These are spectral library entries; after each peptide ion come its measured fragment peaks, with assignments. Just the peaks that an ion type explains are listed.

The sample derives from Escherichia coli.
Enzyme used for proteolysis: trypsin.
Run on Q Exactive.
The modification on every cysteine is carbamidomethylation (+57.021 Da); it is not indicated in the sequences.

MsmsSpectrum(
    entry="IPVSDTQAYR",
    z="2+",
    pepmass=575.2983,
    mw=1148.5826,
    Mz=np.array([84.0452,86.0969,101.0711,136.0758,158.0920,169.1332,175.1186,183.1489,197.1284,211.1436,284.1604,338.1820,399.1857,409.2171,638.3243,822.3712,840.3837,939.4508,1036.5016]),
    y=np.array([29,752,34,85,25,999,230,177,400,286,68,27,32,21,199,23,799,366,146]),
    ion=["imm(Q-NH3)","imm(L/I)","imm(Q)","imm(Y)","y1-NH3","internal PV-CO","y1","a2","internal PV","b2","internal PVS","y2","internal PVSD","y3","y5","y7-H2O","y7","y8","y9"]
)
Estimated confidence: very strong, 99%

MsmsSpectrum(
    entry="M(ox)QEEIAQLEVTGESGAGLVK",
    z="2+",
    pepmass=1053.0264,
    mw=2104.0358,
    Mz=np.array([147.1121,212.1030,246.1813,276.1007,405.1435,416.2838,534.1861,544.3440,631.3707,647.2699,918.4811,1017.5528,1146.5988,1259.6707,1387.7417,1458.7739]),
    y=np.array([172,184,161,996,646,166,999,167,224,254,580,260,904,493,249,969]),
    ion=["y1","b2-CH4SO","y2","b2","b3","y4","b4","y6","y7","b5","y10","y11","y12","y13","y14","y15"]
)
Estimated confidence: very strong, 99%

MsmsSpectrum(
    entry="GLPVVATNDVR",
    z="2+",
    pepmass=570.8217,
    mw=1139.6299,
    Mz=np.array([86.0969,87.0559,143.1175,171.1129,175.1185,268.1657,274.1866,296.1961,367.2328,604.3073,675.3428,774.4097,873.4753]),
    y=np.array([999,82,326,106,171,87,466,123,84,78,354,523,158]),
    ion=["imm(L/I)","imm(N)","a2","b2","y1","b3","y2","internal PVV","b4","y5","y6","y7","y8"]
)
Estimated confidence: very strong, 99%